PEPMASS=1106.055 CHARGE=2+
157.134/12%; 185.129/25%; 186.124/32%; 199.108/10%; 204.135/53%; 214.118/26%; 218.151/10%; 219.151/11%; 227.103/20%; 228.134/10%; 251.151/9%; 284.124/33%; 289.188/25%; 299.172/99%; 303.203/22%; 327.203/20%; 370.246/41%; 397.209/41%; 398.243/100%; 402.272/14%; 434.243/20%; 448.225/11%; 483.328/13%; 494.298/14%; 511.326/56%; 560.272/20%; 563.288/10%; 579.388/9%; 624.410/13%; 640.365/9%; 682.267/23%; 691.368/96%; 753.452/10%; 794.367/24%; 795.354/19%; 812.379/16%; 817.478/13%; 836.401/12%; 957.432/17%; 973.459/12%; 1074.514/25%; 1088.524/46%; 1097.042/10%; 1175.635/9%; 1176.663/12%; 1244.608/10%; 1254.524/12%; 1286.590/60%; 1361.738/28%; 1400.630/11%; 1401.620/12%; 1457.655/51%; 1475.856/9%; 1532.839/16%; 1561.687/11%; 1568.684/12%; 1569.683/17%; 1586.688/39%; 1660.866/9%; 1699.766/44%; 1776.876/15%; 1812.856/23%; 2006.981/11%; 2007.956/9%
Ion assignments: 204.135 = y2 | 303.203 = y3 | 434.243 = y4 | 563.288 = y5 | 836.401 = y7 | 973.459 = y8 | 1074.514 = y9 | 1286.590 = y11 | 1400.630 = y12 | 1457.655 = y13 | 1586.688 = y14 | 1699.766 = y15 | 1812.856 = y16 | 185.129 = b2 | 299.172 = b3 | 398.243 = b4 | 511.326 = b5 | 624.410 = b6 | 753.452 = b7 | 1776.876 = b16 | 2006.981 = b18 | 186.124 = y2-H2O | 1568.684 = y14-H2O | 1569.683 = y14-NH3 | 2007.956 = y18-H2O | 494.298 = b5-NH3 | 157.134 = a2 | 370.246 = a4 | 483.328 = a5 | 1097.042 = precursor-NH3(2+) | 214.118 = internal-NV | 228.134 = internal-IN | 327.203 = internal-INV
Assignment: AINVLLEGNPDTHSWEMVGK with an M+1 precursor
Conf.: 0.90
Formula: C97H152N26O31S | Explained intensity: 60%

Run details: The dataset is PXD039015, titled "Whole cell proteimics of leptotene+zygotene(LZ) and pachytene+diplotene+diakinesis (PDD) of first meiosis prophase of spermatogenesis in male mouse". The sample was obtained from Mus musculus. enzyme=trypsin. Mass spectrometer: Q Exactive Plus. Fragmentation method: HCD.